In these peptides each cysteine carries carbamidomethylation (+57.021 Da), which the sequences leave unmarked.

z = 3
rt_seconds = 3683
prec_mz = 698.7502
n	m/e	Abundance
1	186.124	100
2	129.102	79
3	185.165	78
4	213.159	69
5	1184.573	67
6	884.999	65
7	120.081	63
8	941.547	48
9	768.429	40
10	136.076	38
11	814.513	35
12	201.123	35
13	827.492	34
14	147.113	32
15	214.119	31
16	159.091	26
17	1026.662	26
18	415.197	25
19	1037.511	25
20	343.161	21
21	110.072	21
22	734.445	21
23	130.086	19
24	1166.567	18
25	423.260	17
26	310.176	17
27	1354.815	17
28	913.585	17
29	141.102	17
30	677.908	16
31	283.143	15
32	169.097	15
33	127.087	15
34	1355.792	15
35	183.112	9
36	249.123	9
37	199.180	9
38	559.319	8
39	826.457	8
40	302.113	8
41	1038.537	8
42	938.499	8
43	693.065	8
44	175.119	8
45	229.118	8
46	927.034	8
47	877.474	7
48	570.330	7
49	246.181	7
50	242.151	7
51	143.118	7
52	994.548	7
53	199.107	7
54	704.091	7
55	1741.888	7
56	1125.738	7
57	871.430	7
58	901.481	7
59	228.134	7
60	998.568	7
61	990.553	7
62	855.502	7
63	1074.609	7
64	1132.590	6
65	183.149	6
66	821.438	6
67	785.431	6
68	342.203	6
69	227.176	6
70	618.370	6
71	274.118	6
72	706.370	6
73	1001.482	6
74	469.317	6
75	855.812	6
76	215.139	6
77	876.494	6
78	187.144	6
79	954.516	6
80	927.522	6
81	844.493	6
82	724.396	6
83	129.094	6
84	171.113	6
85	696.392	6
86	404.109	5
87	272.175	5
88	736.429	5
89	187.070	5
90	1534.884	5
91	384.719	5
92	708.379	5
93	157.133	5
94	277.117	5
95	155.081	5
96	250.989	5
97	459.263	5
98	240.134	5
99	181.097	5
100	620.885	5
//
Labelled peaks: 147.11: y1 | 246.18: y2 | 814.51: y7 | 913.59: y8 | 1026.66: y9 | 1125.74: y10 | 620.89: y11++ | 1354.82: y12 | 677.91: y12++ | 734.45: y13++ | 827.49: y14++ | 885.00: y15++ | 941.55: y16++ | 213.16: b2 | 129.10: y1-H2O | 130.09: y1-NH3 | 876.49: y15-NH3++ | 423.26: b4-H2O | 185.17: a2 | 693.07: prec-NH3+++ | 342.20: int(LID) | 343.16: int(IND) | 415.20: int(IDW) | 159.09: Imm-W
Candidate peptides:
- VLIDWINDVLVGERIIVK - 99%
Modified residues: none
Calculated monoisotopic mass: 2093.2249 Da
Error: +1.9 ppm
Matched intensity: 43%
From protein: Alpha-parvin (PARVA, Q9NVD7)
Species: Homo sapiens

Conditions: Sample source (organism): Homo sapiens. The protease here was trypsin. Peptide fragmentation: HCD.